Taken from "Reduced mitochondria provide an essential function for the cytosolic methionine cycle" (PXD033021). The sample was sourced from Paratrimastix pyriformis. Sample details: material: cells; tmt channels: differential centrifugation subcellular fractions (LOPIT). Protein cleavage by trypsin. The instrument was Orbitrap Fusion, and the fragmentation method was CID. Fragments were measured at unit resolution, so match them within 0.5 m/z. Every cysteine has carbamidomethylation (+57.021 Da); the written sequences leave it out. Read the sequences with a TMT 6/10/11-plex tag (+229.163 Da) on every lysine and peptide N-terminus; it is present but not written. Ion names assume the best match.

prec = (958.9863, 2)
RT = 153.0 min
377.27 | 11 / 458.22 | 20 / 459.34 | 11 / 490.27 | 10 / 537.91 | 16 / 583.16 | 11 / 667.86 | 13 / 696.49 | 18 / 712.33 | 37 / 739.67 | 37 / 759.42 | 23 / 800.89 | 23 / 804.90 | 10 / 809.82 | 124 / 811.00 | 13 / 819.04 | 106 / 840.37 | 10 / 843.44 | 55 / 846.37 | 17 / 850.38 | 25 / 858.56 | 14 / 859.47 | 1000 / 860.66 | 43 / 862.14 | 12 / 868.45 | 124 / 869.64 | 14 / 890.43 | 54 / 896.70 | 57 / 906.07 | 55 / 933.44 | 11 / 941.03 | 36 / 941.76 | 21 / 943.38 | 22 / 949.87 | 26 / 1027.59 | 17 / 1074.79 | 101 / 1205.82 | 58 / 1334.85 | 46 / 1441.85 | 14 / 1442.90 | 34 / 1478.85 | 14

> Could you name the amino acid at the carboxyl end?
Y, tyrosine.

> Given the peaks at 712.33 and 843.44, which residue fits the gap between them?
A gap of 131.11 fits methionine (M), residue mass 131.04.

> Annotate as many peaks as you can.
712.33: y(7), 843.44: y(8) +M, 890.43: b(7), 1074.79: b(9) +AL, 1205.82: b(10) +M, 1334.85: b(11) +E, 1478.85: b(13) +GS

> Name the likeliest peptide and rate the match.
FLGNSAAALMEGSGTVY
Est. probability: 99%
Competing matches: none

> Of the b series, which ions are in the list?
b7, b9, b10, b11 and b13.

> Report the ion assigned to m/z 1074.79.
You are looking at b(9) at m/z 1074.79, which corresponds to the first 9 residues (FLGNSAAAL), charge 1+.

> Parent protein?
Oxysterol-binding protein-related protein 8 (PAPYR_5827, A0ABQ8UJ28), residues 210 to 226.

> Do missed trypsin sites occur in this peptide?
Zero.